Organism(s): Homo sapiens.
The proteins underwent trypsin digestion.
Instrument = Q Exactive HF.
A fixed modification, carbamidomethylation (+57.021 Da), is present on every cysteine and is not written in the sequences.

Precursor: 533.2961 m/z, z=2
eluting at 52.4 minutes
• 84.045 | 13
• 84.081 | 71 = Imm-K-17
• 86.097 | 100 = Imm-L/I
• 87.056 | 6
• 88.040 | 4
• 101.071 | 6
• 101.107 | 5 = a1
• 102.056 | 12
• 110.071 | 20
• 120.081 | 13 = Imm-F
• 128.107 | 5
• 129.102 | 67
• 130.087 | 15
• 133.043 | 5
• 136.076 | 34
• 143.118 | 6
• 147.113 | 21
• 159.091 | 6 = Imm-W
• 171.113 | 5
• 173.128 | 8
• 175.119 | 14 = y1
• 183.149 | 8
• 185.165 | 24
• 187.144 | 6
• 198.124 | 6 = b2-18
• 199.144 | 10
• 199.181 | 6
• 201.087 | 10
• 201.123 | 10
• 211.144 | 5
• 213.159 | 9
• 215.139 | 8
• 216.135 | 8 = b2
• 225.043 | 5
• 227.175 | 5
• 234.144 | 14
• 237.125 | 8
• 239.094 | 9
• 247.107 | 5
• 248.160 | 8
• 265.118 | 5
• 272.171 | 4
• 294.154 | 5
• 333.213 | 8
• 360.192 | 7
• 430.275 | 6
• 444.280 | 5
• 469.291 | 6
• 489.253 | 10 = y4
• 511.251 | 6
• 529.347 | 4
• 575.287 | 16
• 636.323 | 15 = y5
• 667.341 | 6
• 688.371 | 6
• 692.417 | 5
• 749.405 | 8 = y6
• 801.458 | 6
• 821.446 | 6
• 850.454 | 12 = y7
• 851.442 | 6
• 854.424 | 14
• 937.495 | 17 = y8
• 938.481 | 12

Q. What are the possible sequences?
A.
* KSTLFWGAR (confidence 0.99)

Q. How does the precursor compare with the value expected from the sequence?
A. Against the calculated m/z of 533.2956, the error is +0.9 ppm.

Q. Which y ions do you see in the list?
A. y1, y4, y5, y6, y7 and y8.

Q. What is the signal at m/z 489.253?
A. The m/z 489.253 peak is y4, meaning the last 4 residues (WGAR), charge 1+.